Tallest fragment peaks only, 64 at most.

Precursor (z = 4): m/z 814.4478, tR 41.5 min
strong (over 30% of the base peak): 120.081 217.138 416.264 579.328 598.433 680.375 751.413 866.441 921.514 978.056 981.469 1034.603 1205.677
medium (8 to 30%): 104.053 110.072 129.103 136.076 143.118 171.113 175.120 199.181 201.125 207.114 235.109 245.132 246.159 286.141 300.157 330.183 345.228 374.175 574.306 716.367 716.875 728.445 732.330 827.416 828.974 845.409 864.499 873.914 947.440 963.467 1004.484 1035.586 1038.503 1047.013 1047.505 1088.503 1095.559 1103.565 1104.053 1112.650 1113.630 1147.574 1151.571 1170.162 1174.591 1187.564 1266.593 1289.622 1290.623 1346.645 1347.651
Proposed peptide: MLETAGEIADGVLINASNPKDFEAAVPLIKK
Posterior probability: 90%
Mods: none | Precursor mass error: +10.8 ppm | Intensity explained: 41% | Backbone bonds with an ion: 14 of 30 | Species: Methanococcus maripaludis
Ions assigned: 120.081 (Imm-F) | 921.514 (y17++) | 978.056 (y18++) | 1034.603 (y19++) | 598.433 (y5) | 217.138 (a2) | 1205.677 (y23++) | 129.103 (y1-H2O) | 1170.162 (y22++) | 245.132 (b2) | 732.330 (b7) | 845.409 (b8) | 1112.650 (y21++) | 864.499 (y16++) | 1088.503 (b11) | 828.974 (y15++) | 300.157 (internal GEI) | 1187.564 (b12) | 728.445 (y13++) | 374.175 (b3) | 104.053 (Imm-M) | 827.416 (b8-H2O)
Probably co-isolated: FSLSLFHGDGLDGLDDATYAVAR/3 at m/z 814.07, with 175.120 (y1) | 235.109 (b2) | 246.159 (y2) | 345.228 (y3) | 416.264 (y4) | 579.328 (y5) | 680.375 (y6) | 751.413 (y7) | 866.441 (y8) | 981.469 (y9) | 1004.484 (b9) | 1151.571 (y11) | 1174.591 (b11) | 1289.622 (b12) | 1346.645 (b13)

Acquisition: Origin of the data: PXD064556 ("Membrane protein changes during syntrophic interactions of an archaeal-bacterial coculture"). Organisms in this study: Nitratidesulfovibrio vulgaris str. Hildenborough and Methanococcus maripaludis S2. The sample: material: whole cells; medium: CCMA medium, anaerobic, 37 °C; time: stationary phase. Proteins were subjected to digestion with trypsin. Instrument: Orbitrap Exploris 480; fragmentation: HCD.